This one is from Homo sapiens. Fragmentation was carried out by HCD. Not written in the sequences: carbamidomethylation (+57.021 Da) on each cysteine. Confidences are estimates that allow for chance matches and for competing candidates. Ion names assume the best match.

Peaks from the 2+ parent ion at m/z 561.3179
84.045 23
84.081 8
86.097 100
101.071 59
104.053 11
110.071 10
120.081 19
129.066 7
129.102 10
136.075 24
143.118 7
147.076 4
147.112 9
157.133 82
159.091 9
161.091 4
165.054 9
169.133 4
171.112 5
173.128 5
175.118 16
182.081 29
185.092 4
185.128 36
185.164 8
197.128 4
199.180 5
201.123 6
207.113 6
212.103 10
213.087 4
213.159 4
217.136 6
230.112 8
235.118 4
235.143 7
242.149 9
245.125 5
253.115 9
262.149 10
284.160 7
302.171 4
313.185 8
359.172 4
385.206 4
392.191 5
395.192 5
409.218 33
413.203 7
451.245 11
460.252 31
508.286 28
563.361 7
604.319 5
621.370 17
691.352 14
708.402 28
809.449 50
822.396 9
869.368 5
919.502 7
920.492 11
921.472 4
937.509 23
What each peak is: 175.118 -> y1 +R | 262.149 -> y2 +S | 409.218 -> y3 +F | 508.286 -> y4 +V | 621.370 -> y5 +L | 708.402 -> y6 +S | 809.449 -> y7 +T | 937.509 -> y8 +Q | 185.128 -> b2 +AL | 313.185 -> b3 +Q | 245.125 -> y2-NH3 | 392.191 -> y3-NH3 | 919.502 -> y8-H2O | 460.252 -> y8-H2O^2 | 157.133 -> a2 | 173.128 -> internal SL-CO | 185.164 -> internal LV-CO | 201.123 -> internal SL | 212.103 -> internal QT-H2O | 213.159 -> internal LV | 230.112 -> internal QT | 242.149 -> internal LQ | 284.160 -> internal TSL-H2O | 302.171 -> internal TSL | 84.045 -> imm. Q-NH3 | 86.097 -> imm. L/I | 101.071 -> imm. Q | 120.081 -> imm. F
Best hit: ALQTSLVFSR (very strong, 99%)
PTMs: none | Calculated mass: 1120.6241 Da | Explained intensity: 69% | From protein: DNA-dependent protein kinase catalytic subunit (PRKDC, P78527) | Residues: 52-61 | Order not fixed by the main ion series: A1-L2